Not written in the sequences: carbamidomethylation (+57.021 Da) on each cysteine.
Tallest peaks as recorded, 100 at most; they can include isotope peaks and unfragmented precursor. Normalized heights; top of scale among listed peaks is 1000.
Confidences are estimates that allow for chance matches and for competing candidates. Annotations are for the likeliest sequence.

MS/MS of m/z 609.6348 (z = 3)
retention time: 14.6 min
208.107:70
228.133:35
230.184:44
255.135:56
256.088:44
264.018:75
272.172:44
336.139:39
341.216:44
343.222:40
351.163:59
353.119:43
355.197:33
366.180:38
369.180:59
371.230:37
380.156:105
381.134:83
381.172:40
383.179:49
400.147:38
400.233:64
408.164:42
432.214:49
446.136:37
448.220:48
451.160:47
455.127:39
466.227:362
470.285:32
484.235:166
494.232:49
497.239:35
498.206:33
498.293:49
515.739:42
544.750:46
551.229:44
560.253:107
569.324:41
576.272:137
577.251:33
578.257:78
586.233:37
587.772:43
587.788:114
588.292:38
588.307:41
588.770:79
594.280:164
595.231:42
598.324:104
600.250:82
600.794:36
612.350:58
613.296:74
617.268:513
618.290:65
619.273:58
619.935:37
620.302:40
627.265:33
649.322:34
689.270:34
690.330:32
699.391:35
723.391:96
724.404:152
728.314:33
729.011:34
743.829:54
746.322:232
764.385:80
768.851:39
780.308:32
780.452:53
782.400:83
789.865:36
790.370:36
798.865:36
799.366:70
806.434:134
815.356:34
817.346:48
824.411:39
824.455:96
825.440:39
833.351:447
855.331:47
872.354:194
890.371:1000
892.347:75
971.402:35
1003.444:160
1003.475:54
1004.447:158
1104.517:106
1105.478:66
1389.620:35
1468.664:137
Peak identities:
272.17 y2
400.23 y3
560.25 y4
617.27 y5
746.32 y6
833.35 y7
890.37 y8
1003.48 y9
1104.52 y10
1389.62 y13
341.22 b3
723.39 b7
824.46 b8
600.25 y5-NH3
728.31 y6-H2O
815.36 y7-H2O
872.35 y8-H2O
600.79 y11-NH3 2+
1468.66 y14-H2O
798.87 y15-H2O 2+
799.37 y15-NH3 2+
806.43 b8-H2O
484.24 int. PGDLT
Assignment: LVQPGDLTLGSEGCQPR
Reliability: very high
Precursor error: -9.1 ppm
Bonds covered: 11 of 16
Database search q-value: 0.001
Source protein: Zona pellucida sperm-binding protein 3 (Zp3, P10761)
Residues: 65-81
Organism: Mus musculus
Observed mass: 1825.883 Da
Residues the ladder does not order: L1-Q3, G5-L7, P16-R17

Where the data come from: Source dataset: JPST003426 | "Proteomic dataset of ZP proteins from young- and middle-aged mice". Organism of origin: Mus musculus. Experimental condition: material: zona pellucida from MII oocytes. Peptides were produced with trypsin as the protease.